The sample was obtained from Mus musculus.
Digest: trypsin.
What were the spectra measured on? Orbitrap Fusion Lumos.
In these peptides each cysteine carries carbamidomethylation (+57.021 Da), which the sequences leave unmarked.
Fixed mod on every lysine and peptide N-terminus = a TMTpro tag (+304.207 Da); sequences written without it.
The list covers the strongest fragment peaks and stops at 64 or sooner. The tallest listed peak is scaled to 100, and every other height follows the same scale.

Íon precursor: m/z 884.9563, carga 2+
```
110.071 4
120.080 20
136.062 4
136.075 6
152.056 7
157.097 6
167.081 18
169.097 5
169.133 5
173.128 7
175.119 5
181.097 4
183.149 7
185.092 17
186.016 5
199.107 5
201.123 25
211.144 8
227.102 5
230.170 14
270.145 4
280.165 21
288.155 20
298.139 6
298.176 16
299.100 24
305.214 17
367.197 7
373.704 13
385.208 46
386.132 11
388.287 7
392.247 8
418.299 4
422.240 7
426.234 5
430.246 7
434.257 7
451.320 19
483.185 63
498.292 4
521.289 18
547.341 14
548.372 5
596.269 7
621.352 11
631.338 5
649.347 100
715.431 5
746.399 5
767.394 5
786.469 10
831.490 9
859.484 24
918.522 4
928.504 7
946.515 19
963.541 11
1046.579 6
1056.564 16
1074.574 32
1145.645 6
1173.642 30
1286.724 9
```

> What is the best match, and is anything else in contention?
SEQPLSQVLPSLS(ph)
Confidence in the match: 95%

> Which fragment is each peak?
157.097 [internal-PS-CO], 167.081 [internal-PS-H2O], 183.149 [internal-PL-CO], 185.092 [internal-PS], 186.016 [y_1], 201.123 [y_2-H3PO4], 211.144 [internal-PL], 280.165 [internal-PLS-H2O], 288.155 [y_3-H3PO4], 298.176 [internal-PLS], 299.100 [y_2], 305.214 [intact tag], 385.208 [y_4-H3PO4], 386.132 [y_3], 392.247 [b_1], 426.234 [internal-QPLS], 483.185 [y_4], 498.292 [y_5-H3PO4], 521.289 [b_2], 596.269 [y_5], 621.352 [a_3], 631.338 [b_3-H2O], 649.347 [b_3], 746.399 [b_4], 831.490 [a_5], 859.484 [b_5], 918.522 [a_6], 928.504 [b_6-H2O], 946.515 [b_6], 1046.579 [a_7], 1056.564 [b_7-H2O], 1074.574 [b_7], 1145.645 [a_8], 1173.642 [b_8], 1286.724 [b_9]

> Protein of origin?
Serine/arginine repetitive matrix protein 2 (Srrm2, Q8BTI8), residues 1204 to 1216.

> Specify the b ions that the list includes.
b1, b2, b3, b4, b5, b6, b7, b8 and b9.